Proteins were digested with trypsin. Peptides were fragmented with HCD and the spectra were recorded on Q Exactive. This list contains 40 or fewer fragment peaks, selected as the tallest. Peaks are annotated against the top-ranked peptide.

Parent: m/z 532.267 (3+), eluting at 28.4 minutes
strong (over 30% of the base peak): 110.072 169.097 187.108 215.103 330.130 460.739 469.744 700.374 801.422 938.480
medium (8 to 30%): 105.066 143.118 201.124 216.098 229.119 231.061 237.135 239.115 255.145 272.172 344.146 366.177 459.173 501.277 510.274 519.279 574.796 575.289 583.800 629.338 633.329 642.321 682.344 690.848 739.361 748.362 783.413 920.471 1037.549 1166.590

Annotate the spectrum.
{"801.422": "y7", "938.480": "y8", "187.108": "a2", "110.072": "immonium H", "215.103": "b2", "700.374": "y6", "469.744": "y8^2", "460.739": "y8-18^2", "330.130": "b3", "459.173": "internal DDVE", "344.146": "internal DVE", "748.362": "y13^2", "629.338": "y5", "272.172": "y2", "690.848": "y12^2", "510.274": "y9-18^2", "1037.549": "y9", "574.796": "y10-18^2", "229.119": "internal VE", "255.145": "y2-17", "237.135": "internal VH", "501.277": "y4", "739.361": "y13-18^2", "231.061": "internal DD", "920.471": "y8-18", "239.115": "internal HT", "633.329": "y11^2", "583.800": "y10^2", "519.279": "y9^2", "1166.590": "y10", "366.177": "internal EVH", "201.124": "internal VE-28", "575.289": "y10-17^2", "783.413": "y7-18"}

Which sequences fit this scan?
1. VDDVEVHTAQTQPR - 99%

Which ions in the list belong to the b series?
b2 and b3.

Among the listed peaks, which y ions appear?
y2, y4, y5, y6, y7, y8, y9, y10, y11, y12 and y13.

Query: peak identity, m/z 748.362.
m/z 748.362 = y13^2; the last 13 residues (DDVEVHTAQTQPR), charge 2+.